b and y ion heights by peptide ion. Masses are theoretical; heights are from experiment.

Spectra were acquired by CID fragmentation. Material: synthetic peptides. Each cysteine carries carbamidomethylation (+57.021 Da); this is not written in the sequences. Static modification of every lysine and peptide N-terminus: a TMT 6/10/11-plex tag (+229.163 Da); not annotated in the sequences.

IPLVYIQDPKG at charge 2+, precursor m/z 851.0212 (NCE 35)
343.254 | 20.98 b1
433.297 | 2.47 y2
443.763 | 2.47 y6^2
525.295 | 2.47 y7^2
530.350 | 100.00 y3
553.391 | 4.94 b3
631.371 | 1.23 y9^2
645.377 | 4.94 y4
652.460 | 9.88 b4
679.898 | 96.29 y10^2
773.435 | 8.64 y5
813.505 | 9.88 b10^2
815.523 | 9.88 b5
886.520 | 4.94 y6
928.607 | 4.94 b6
1049.583 | 11.11 y7
1056.666 | 3.70 b7
1148.651 | 3.70 y8
1171.692 | 65.43 b8
1358.788 | 37.04 y10

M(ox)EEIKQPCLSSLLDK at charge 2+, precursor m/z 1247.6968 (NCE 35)
376.276 | 50.00 y1
891.535 | 33.33 y6
1060.063 | 33.33 b14^2
1105.633 | 16.66 b5
1233.691 | 16.66 b6
1261.702 | 100.00 y9
1389.761 | 16.66 y10
1747.019 | 16.66 y11

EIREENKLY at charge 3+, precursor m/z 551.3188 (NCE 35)
182.081 | 5.20 y1
295.165 | 9.09 y2
314.703 | 6.49 b3^2
379.224 | 40.27 b4^2
443.745 | 100.00 b5^2
448.258 | 11.69 y5^2
472.297 | 6.49 b2
500.767 | 22.08 b6^2
647.372 | 2.60 y8^2
652.423 | 12.98 y3
679.396 | 33.77 b7^2
735.938 | 14.28 b8^2
757.441 | 3.90 b4
766.466 | 24.67 y4
886.483 | 2.60 b5
895.509 | 12.98 y5
1000.526 | 2.60 b6
1024.551 | 1.30 y6

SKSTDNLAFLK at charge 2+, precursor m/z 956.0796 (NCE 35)
376.276 | 26.00 y1
489.360 | 30.00 y2
546.308 | 7.00 b6^2
602.851 | 9.00 b7^2
636.428 | 28.00 y3
638.369 | 29.00 b8^2
674.460 | 9.00 b2
707.465 | 21.00 y4
711.903 | 20.00 b9^2
761.492 | 5.00 b3
768.445 | 7.00 b10^2
797.982 | 11.00 y10^2
820.549 | 11.00 y5
862.540 | 5.00 b4
934.592 | 93.99 y6
977.567 | 100.00 b5
1049.619 | 7.00 y7
1091.610 | 12.00 b6
1150.667 | 6.00 y8
1204.694 | 18.01 b7
1237.699 | 14.00 y9
1275.731 | 27.00 b8
1422.799 | 25.00 b9
1535.883 | 20.00 b10
1594.957 | 3.00 y10

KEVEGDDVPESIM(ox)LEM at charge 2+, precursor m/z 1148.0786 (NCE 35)
539.220 | 2.00 y4
587.428 | 4.00 b1
652.304 | 1.00 y5
665.866 | 18.01 b8^2
714.393 | 2.00 b9^2
716.471 | 5.00 b2
739.336 | 1.00 y6
778.914 | 15.00 b10^2
815.539 | 6.00 b3
822.430 | 14.00 b11^2
878.972 | 16.00 b12^2
944.582 | 15.00 b4
952.490 | 33.01 b13^2
965.432 | 34.01 y8
1001.603 | 5.00 b5
1009.032 | 18.01 b14^2
1064.500 | 20.00 y9
1073.553 | 62.99 b15^2
1116.630 | 79.98 b6
1231.657 | 66.99 b7
1330.725 | 100.00 b8
1351.576 | 2.00 y12
1427.778 | 1.00 b9
1556.821 | 11.00 b10
1643.853 | 4.00 b11
1756.937 | 9.00 b12

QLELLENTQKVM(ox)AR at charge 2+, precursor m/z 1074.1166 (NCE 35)
358.229 | 15.00 b1
393.191 | 5.00 y3
471.313 | 30.00 b2
492.260 | 10.00 y4
600.355 | 64.99 b3
713.440 | 89.99 b4
774.443 | 50.00 y11^2
826.524 | 64.99 b5
828.490 | 25.00 b10^2
849.518 | 54.98 y5
895.506 | 30.00 y13^2
951.542 | 100.00 b12^2
955.566 | 35.01 b6
977.576 | 39.99 y6
987.061 | 30.00 b13^2
1078.624 | 5.00 y7
1170.657 | 20.00 b8
1192.667 | 79.98 y8
1321.710 | 54.98 y9
1434.794 | 75.00 y10
1547.878 | 5.00 y11
1655.973 | 79.98 b10
1676.920 | 30.00 y12
1755.042 | 39.99 b11
1790.004 | 10.00 y13
1902.077 | 20.00 b12
1973.114 | 95.02 b13

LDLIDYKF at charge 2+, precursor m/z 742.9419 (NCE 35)
343.254 | 18.99 b1
457.763 | 3.00 y5^2
458.281 | 60.99 b2
523.344 | 10.00 y2
571.365 | 43.99 b3
660.402 | 32.01 b7^2
684.449 | 18.99 b4
686.407 | 100.00 y3
799.476 | 89.99 b5
801.434 | 26.00 y4
914.518 | 18.01 y5
962.540 | 5.00 b6
1027.603 | 39.99 y6
1142.630 | 17.00 y7

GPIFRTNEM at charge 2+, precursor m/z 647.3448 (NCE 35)
287.192 | 20.00 b1
384.244 | 1.33 b2
393.144 | 1.33 y3
399.184 | 4.00 y6^2
400.753 | 18.66 b5^2
451.276 | 6.67 b6^2
494.192 | 6.67 y4
497.328 | 42.68 b3
508.298 | 20.00 b7^2
572.819 | 100.00 b8^2
797.361 | 10.67 y6
800.498 | 2.67 b5
901.546 | 4.00 b6
910.445 | 2.67 y7
1007.498 | 32.01 y8
1015.589 | 2.67 b7

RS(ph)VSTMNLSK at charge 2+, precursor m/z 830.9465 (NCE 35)
376.276 | 87.01 y1
386.271 | 50.00 b1
411.241 | 3.00 y5^2
461.765 | 6.00 y6^2
463.308 | 46.00 y2
486.233 | 4.00 b6^2
505.281 | 7.00 y7^2
543.254 | 5.00 b7^2
553.270 | 5.00 b2
554.815 | 49.00 y8^2
576.392 | 32.01 y3
599.796 | 3.00 b8^2
638.315 | 6.00 y9^2
643.312 | 100.00 b9^2
652.338 | 9.00 b3
690.435 | 56.98 y4
739.370 | 7.00 b4
821.475 | 75.00 y5
840.418 | 4.00 b5
922.523 | 37.01 y6
971.458 | 15.00 b6
1009.555 | 50.98 y7
1085.501 | 11.00 b7
1108.623 | 36.01 y8
1198.585 | 16.00 b8
1275.622 | 18.99 y9
1285.617 | 13.00 b9

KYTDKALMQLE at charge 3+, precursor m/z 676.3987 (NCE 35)
261.145 | 3.57 y2
294.218 | 3.57 b1^2
375.749 | 3.57 b2^2
426.273 | 3.57 b3^2
483.787 | 50.00 b4^2
587.428 | 3.57 b1
588.828 | 3.57 y8^2
633.328 | 14.29 y5
662.416 | 10.71 b5^2
697.934 | 17.85 b6^2
754.476 | 64.30 b7^2
819.996 | 39.28 b8^2
884.026 | 100.00 b9^2
940.568 | 10.71 b10^2
966.566 | 10.71 b4
1061.623 | 14.29 y7

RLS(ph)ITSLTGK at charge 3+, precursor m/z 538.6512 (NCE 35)
193.639 | 3.00 b1^2
217.152 | 2.00 y2^2
250.181 | 2.00 b2^2
267.676 | 3.00 y3^2
324.218 | 2.00 y4^2
333.681 | 12.00 b3^2
367.734 | 2.00 y5^2
376.276 | 41.99 y1
386.271 | 4.00 b1
390.223 | 3.00 b4^2
418.258 | 12.00 y6^2
433.297 | 100.00 y2
440.746 | 35.01 b5^2
474.800 | 8.00 y7^2
484.262 | 15.00 b6^2
534.345 | 28.00 y3
558.299 | 1.00 y8^2
591.328 | 13.00 b8^2
614.841 | 2.00 y9^2
619.839 | 8.00 b9^2
647.429 | 52.98 y4
666.354 | 4.00 b3
734.461 | 70.02 y5
779.438 | 6.00 b4
835.509 | 37.99 y6
948.593 | 8.00 y7

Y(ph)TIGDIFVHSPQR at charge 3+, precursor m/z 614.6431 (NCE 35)
175.119 | 3.00 y1
303.178 | 2.00 y2
312.664 | 36.01 y5^2
362.198 | 18.01 y6^2
400.230 | 41.99 y3
435.733 | 30.00 y7^2
473.200 | 18.99 b1
487.262 | 100.00 y4
492.275 | 56.98 y8^2
549.788 | 20.00 y9^2
574.248 | 8.00 b2
578.299 | 27.00 y10^2
624.321 | 75.98 y5
678.334 | 46.00 b9^2
685.365 | 12.00 y12^2
687.332 | 17.00 b3
721.850 | 11.00 b10^2
723.390 | 36.01 y6
744.353 | 10.00 b4
770.376 | 2.00 b11^2
834.405 | 20.00 b12^2
859.380 | 97.02 b5
870.458 | 18.99 y7
972.464 | 42.99 b6
983.542 | 4.00 y8
1119.532 | 15.00 b7
1218.601 | 16.00 b8